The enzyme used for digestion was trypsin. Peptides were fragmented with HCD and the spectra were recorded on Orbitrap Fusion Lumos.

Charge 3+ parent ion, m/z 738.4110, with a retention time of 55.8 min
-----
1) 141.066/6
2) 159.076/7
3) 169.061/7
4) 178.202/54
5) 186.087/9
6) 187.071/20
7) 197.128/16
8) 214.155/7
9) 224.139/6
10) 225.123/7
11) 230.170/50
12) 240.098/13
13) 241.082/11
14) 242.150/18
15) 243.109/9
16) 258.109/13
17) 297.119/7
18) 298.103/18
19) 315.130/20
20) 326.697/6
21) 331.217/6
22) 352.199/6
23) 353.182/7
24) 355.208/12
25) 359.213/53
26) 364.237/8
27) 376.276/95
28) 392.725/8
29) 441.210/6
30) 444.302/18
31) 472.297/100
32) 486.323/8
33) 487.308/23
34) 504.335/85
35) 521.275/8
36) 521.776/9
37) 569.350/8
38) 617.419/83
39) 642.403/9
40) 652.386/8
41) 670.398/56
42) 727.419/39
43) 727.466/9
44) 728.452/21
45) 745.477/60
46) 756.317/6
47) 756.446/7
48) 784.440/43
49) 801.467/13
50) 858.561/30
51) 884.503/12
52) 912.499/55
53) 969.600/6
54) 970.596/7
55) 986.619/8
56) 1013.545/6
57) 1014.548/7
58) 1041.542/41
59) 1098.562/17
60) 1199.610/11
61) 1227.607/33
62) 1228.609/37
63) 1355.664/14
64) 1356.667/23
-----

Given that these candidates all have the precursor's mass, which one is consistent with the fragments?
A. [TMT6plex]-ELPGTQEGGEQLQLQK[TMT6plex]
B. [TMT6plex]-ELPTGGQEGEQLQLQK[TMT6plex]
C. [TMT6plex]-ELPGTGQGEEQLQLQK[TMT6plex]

Final answer: B, [TMT6plex]-ELPTGGQEGEQLQLQK[TMT6plex]. A count of matched b and y ions gives 14 for A, 17 for B and 15 for C.

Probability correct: 99%
Marked peaks: {"int(TG-H2O)": 141.066, "int(TG)": 159.076, "int(EG-H2O)": 169.061, "int(GQ)": 186.087, "int(EG)": 187.071, "int(QL-CO)": 214.155, "cleaved tag": 230.170, "int(QE-H2O)": 240.098, "int(QL)": 242.150, "int(GGQ)": 243.109, "int(QE)": 258.109, "int(GQE-H2O)": 297.119, "int(GQE)": 315.130, "a1": 331.217, "b1": 359.213, "y1": 376.276, "int(PTGGQ)": 441.210, "a2": 444.302, "b2": 472.297, "y2-H2O": 486.323, "y2-NH3": 487.308, "y2": 504.335, "b3": 569.350, "y3": 617.419, "a4": 642.403, "b4-H2O": 652.386, "b4": 670.398, "b5": 727.419, "y4-H2O": 727.466, "y4-NH3": 728.452, "y4": 745.477, "a6": 756.446, "b6": 784.440, "y5": 858.561, "a7": 884.503, "b7": 912.499, "y6-NH3": 969.600, "y6-NH3+i": 970.596, "y6": 986.619, "a8": 1013.545, "a8+i": 1014.548, "b8": 1041.542, "b9": 1098.562, "a10": 1199.610, "b10": 1227.607, "b10+i": 1228.609, "b11": 1355.664, "b11+i": 1356.667}